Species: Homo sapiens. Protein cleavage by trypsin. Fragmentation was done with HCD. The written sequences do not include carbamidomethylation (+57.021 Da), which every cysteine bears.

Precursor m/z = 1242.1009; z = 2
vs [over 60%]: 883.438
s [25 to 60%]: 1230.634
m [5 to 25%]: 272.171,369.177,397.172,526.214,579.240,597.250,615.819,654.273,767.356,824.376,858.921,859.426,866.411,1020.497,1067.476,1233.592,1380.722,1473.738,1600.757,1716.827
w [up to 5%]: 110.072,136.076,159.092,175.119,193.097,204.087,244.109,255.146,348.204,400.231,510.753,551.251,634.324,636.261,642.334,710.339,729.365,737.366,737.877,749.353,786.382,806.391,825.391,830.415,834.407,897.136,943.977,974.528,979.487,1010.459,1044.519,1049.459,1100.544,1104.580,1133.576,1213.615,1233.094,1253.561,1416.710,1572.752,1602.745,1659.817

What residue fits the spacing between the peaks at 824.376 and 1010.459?
With a residue mass of 186.079, tryptophan (W) matches the gap of 186.083.

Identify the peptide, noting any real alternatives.
(-17.03)-QGDLEAGLGWGWPLHPGSNQGAPR
Posterior probability: 99%

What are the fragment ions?
110.07 = Imm-H; 159.09 = Imm-W; 175.12 = y(1); 244.11 = internal-GW; 255.15 = y(2)-NH3; 272.17 = y(2); 348.20 = internal-PLH; 369.18 = a(4); 397.17 = b(4); 400.23 = y(4); 526.21 = b(5); 579.24 = b(6)-H2O; 597.25 = b(6); 615.82 = y(12)^2; 636.26 = b(7)-H2O; 642.33 = y(6); 654.27 = b(7); 729.37 = y(7); 737.37 = y(14)^2; 749.35 = b(8)-H2O; 767.36 = b(8); 786.38 = y(8); 824.38 = b(9); 830.42 = y(15)^2; 858.92 = y(16)^2; 859.43 = y(16)^2 13C; 866.41 = y(9)-NH3; 883.44 = y(9); 943.98 = y(18)^2; 979.49 = y(19)^2; 1010.46 = b(10); 1020.50 = y(10); 1049.46 = b(11)-H2O; 1067.48 = b(11); 1100.54 = y(21)^2; 1133.58 = y(11); 1213.62 = y(12)-NH3; 1230.63 = y(12); 1233.09 = p-H2O^2; 1233.59 = p-NH3^2; 1253.56 = b(12); 1416.71 = y(13); 1473.74 = y(14); 1572.75 = a(15); 1600.76 = b(15); 1659.82 = y(15); 1716.83 = y(16)

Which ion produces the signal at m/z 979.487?
Peak at m/z 979.487, assigned y(19)^2: the last 19 residues (AGLGWGWPLHPGSNQGAPR), charge 2+.